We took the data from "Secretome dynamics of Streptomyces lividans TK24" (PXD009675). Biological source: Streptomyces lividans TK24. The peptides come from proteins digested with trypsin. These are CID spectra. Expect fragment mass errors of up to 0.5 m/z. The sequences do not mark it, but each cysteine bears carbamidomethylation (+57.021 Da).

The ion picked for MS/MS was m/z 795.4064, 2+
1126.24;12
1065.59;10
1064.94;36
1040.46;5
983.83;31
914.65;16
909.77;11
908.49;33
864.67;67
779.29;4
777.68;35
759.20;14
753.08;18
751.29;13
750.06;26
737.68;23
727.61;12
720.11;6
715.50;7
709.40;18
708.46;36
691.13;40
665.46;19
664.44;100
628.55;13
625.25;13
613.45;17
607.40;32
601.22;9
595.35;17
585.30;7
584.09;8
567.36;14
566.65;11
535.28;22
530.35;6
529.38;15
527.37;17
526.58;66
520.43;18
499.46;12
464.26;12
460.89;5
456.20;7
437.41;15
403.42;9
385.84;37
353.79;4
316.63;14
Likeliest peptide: [Gln->pyro-Glu]-QVPFASLSLGGIDM[Oxidation]R (confident, 99%)
Modified residues: cyclisation to pyroglutamate on the N-terminus and oxidation on M14
Molecular formula: C70H112N18O22S
Mass error: +4.0 ppm
Cleavages seen: 6 of 14
Organism: Streptomyces lividans
Order not shown by the fragments: Q1-A5, G11-R15
Fragment matches: {"607.40": "y(5)", "664.44": "y(6)", "777.68": "y(7)", "864.67": "y(8)", "1064.94": "y(10)", "526.58": "b(5)", "613.45": "b(6)", "983.83": "b(10)", "595.35": "b(6)-H2O", "909.77": "b(9)-NH3", "437.41": "y(3) or b(4)-H2O", "665.46": "y(6) M+1"}